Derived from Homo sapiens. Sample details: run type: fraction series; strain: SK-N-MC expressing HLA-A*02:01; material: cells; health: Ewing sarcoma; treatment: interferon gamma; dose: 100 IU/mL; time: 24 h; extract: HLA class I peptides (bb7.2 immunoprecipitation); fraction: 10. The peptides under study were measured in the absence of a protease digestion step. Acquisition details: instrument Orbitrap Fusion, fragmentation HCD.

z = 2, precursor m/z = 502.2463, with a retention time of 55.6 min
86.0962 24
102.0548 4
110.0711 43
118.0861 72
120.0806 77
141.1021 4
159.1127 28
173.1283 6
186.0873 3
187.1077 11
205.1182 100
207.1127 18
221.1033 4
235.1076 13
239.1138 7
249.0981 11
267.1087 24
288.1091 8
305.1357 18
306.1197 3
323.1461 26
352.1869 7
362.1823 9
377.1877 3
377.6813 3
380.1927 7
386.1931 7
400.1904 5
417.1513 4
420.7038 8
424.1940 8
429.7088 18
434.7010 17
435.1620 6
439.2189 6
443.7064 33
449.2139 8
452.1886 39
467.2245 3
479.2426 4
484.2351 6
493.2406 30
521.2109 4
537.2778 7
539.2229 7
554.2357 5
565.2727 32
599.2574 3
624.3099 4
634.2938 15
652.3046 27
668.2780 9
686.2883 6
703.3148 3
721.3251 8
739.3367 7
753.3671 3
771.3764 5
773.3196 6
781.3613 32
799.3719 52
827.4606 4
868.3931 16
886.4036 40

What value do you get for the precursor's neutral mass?
1002.478 Da; that is (m/z − 1.00728) times 2.

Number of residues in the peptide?
Its length is 9 residues.

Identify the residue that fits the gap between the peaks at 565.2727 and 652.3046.
The gap amounts to 87.0319; the matching residue is serine (S) at residue mass 87.0320.

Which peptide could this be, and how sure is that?
GQHEISFSV
Confidence: very strong

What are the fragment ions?
m/z 118.0861: y1
m/z 205.1182: y2
m/z 352.1869: y3
m/z 439.2189: y4
m/z 186.0873: b2
m/z 323.1461: b3
m/z 452.1886: b4
m/z 565.2727: b5
m/z 652.3046: b6
m/z 799.3719: b7
m/z 400.1904: b7++
m/z 886.4036: b8
m/z 443.7064: b8++
m/z 187.1077: y2-H2O
m/z 305.1357: b3-H2O
m/z 306.1197: b3-NH3
m/z 435.1620: b4-NH3
m/z 634.2938: b6-H2O
m/z 781.3613: b7-H2O
m/z 868.3931: b8-H2O
m/z 434.7010: b8-H2O++
m/z 424.1940: a4
m/z 537.2778: a5
m/z 624.3099: a6
m/z 771.3764: a7
m/z 493.2406: prec-H2O++
m/z 207.1127: int. SF-CO
m/z 235.1076: int. SF
m/z 239.1138: int. HE-CO
m/z 249.0981: int. HE-H2O
m/z 267.1087: int. HE
m/z 362.1823: int. HEI-H2O
m/z 380.1927: int. HEI
m/z 467.2245: int. HEIS
m/z 86.0962: imm(L/I)
m/z 102.0548: imm(E)
m/z 110.0711: imm(H)
m/z 120.0806: imm(F)

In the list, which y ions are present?
y1, y2, y3 and y4.

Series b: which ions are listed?
b2, b3, b4, b5, b6, b7 and b8.

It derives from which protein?
Zinc finger protein 148 (ZNF148, Q9UQR1), residues 554 to 562.